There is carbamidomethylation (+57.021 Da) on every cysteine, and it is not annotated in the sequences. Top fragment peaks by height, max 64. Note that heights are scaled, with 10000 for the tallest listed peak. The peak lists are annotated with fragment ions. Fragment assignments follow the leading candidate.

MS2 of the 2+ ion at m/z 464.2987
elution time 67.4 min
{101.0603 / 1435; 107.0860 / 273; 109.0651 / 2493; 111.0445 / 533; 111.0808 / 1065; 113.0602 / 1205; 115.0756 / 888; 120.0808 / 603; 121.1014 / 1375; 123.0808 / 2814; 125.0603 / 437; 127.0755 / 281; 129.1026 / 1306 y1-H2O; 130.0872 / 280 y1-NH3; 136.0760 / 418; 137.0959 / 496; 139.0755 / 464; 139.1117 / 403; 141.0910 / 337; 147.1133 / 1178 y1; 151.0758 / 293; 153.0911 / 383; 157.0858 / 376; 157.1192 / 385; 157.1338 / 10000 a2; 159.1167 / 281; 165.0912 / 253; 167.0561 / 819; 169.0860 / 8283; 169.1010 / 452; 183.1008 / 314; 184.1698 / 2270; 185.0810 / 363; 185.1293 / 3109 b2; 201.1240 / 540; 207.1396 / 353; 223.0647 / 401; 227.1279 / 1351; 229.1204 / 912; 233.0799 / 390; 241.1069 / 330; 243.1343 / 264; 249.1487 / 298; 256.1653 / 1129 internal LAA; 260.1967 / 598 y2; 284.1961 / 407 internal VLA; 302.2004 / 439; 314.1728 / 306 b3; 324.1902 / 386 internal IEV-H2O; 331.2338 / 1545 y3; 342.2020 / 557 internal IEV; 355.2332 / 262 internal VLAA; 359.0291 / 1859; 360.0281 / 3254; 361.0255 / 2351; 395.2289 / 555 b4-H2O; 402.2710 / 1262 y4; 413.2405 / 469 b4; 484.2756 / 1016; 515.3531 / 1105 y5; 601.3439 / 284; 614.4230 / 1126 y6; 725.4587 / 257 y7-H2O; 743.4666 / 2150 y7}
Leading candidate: AIEVLAALK - 99%
Formula: C43H78N10O12 | Monoisotopic mass: 926.5801 Da | Intensity explained: 39% | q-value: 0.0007 | Precursor neutral mass: 926.583 Da

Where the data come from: The material is from Phaeodactylum tricornutum. Sample conditions: strain: Pt1 CCMP2561; material: cells; time: 7 days. Proteolysis was carried out with trypsin. Acquisition: HCD on Q Exactive HF.